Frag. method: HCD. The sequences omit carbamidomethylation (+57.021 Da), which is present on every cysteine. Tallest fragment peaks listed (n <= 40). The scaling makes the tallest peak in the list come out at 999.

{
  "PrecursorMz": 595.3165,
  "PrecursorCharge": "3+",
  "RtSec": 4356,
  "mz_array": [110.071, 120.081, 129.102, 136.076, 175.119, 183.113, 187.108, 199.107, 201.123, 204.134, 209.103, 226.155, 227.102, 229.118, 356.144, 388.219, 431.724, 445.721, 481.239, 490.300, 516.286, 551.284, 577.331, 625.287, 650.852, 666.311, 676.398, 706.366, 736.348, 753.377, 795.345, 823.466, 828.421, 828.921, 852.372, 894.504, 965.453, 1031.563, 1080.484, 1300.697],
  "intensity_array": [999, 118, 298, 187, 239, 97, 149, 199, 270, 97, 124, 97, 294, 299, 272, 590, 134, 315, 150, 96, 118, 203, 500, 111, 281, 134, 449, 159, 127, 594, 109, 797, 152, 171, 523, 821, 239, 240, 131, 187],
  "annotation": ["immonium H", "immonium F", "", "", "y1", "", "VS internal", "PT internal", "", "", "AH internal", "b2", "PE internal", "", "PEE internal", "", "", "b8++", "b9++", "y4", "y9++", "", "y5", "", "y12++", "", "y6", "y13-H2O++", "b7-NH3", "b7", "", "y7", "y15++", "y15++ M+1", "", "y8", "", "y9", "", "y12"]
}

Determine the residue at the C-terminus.
Arginine (R)

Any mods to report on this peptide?
No modification to report.

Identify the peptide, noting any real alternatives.
1. KPEEPTAHAFVSTLTR	almost certain, 99%

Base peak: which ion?
m/z 110.071 is identified as immonium H, representing the immonium ion of histidine.

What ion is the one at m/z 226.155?
The peak at m/z 226.155 is b2: the first 2 residues (KP), charge 1+.

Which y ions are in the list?
y1, y4, y5, y6, y7, y8, y9, y12 and y15.